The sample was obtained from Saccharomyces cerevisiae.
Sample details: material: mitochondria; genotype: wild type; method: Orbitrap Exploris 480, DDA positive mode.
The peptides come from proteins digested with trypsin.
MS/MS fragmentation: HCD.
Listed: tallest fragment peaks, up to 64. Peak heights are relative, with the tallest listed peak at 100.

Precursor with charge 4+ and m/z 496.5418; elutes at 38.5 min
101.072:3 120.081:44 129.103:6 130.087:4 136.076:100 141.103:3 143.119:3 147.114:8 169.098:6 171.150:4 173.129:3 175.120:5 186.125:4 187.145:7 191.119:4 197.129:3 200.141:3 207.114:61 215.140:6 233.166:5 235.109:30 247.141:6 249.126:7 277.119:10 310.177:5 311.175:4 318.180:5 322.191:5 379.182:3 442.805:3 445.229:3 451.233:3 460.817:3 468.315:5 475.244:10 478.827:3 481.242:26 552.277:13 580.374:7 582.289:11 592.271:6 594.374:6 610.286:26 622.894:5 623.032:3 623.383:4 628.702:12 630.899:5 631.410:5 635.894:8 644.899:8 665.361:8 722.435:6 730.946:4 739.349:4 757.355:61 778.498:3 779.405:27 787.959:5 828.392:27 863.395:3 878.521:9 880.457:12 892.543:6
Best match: VNRPIQLRPITLSANYK
Conf.: 0.90
Modifications: none
Calculated mass: 1982.1425 Da
Precursor mass error: -2.2 ppm
Bonds covered: 6 of 16
Protein's organism: Saccharomyces cerevisiae
Observed mass: 1982.138 Da
Fragment matches:
101.072: Imm-Q
129.103: y1-H2O
130.087: y1-NH3
136.076: Imm-Y
147.114: y1
186.125: a2
310.177: y2
582.289: y5
594.374: b10(2+)
628.702: y16(3+)
635.894: b11-H2O(2+)
644.899: b11(2+)